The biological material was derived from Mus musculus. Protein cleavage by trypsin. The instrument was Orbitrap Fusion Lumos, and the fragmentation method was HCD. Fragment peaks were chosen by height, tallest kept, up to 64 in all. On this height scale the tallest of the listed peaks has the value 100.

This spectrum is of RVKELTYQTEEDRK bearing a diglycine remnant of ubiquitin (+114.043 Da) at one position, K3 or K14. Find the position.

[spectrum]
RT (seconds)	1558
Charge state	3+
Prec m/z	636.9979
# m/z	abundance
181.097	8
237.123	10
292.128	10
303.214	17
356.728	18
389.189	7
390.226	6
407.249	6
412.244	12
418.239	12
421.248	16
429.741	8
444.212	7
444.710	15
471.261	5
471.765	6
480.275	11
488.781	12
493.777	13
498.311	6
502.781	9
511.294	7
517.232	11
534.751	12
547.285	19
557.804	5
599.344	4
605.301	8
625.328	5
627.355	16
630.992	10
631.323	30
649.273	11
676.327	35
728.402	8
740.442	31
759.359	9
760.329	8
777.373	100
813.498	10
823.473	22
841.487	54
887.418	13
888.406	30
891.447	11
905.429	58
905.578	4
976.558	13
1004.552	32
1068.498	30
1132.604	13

Site assignment: K3 (RVK[GG]ELTYQTEEDRK). Evidence: y6 at 777.373, b6 at 841.487 and y7 at 905.429. Fits K3. Does not fit K14.

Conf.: confident, 99%
Interpreted peaks: 303.21 y2 | 418.24 y3 | 547.29 y4 | 676.33 y5 | 777.37 y6 | 389.19 y6++ | 905.43 y7 | 1068.50 y8 | 534.75 y8++ | 498.31 b3 | 627.36 b4 | 740.44 b5 | 841.49 b6 | 421.25 b6++ | 1004.55 b7 | 502.78 b7++ | 1132.60 b8 | 759.36 y6-H2O | 887.42 y7-H2O | 888.41 y7-NH3 | 444.21 y7-H2O++ | 444.71 y7-NH3++ | 823.47 b6-H2O | 412.24 b6-H2O++ | 493.78 b7-H2O++ | 557.80 b8-H2O++ | 813.50 a6 | 976.56 a7 | 630.99 p-H2O+++ | 631.32 p-NH3+++ | 292.13 YQ internal